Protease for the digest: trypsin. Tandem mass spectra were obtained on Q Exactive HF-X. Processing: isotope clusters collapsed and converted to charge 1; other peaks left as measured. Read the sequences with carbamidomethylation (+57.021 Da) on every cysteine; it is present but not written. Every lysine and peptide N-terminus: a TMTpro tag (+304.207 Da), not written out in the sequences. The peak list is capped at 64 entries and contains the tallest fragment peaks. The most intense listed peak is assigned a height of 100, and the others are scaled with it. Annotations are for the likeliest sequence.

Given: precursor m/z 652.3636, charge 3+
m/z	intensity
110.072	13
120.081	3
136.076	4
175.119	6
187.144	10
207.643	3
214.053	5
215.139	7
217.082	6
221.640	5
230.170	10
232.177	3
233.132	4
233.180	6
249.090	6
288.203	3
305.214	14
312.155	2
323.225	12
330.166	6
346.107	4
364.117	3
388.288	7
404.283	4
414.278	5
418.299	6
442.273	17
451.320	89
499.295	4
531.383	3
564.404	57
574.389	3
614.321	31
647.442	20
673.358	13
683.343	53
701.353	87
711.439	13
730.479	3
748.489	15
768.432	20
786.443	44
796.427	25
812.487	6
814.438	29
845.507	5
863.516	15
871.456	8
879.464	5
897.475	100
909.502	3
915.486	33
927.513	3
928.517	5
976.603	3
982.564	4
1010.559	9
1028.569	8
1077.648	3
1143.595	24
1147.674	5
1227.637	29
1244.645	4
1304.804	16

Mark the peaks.
| m/z | ion |
|---|---|
| 110.072 | immonium H |
| 187.144 | IT-28 internal |
| 215.139 | IT internal |
| 217.082 | DT internal |
| 221.640 | b1(2+) |
| 249.090 | TM[+15.9949] internal |
| 305.214 | tag ion |
| 312.155 | TLD-18 internal |
| 330.166 | TLD internal |
| 346.107 | DTM[+15.9949]-18 internal |
| 364.117 | DTM[+15.9949] internal |
| 414.278 | a1 |
| 442.273 | b1 |
| 451.320 | y1 |
| 499.295 | b2 |
| 564.404 | y2 |
| 614.321 | b3 |
| 647.442 | y3-64 |
| 673.358 | a4 |
| 683.343 | b4-18 |
| 701.353 | b4 |
| 711.439 | y3 |
| 748.489 | y4-64 |
| 786.443 | a5 |
| 796.427 | b5-18 |
| 812.487 | y4 |
| 814.438 | b5 |
| 863.516 | y5-64 |
| 897.475 | b6-18 |
| 909.502 | y5-18 |
| 915.486 | b6 |
| 927.513 | y5 |
| 976.603 | y6-64 |
| 1010.559 | b7-18 |
| 1028.569 | b7 |
| 1077.648 | y7-64 |
| 1143.595 | b8 |
| 1244.645 | b9 |

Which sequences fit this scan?
HGDSITLDTM[+15.9949]LK [very high]

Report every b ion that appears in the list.
b1, b2, b3, b4, b5, b6, b7, b8 and b9.

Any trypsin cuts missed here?
It has none.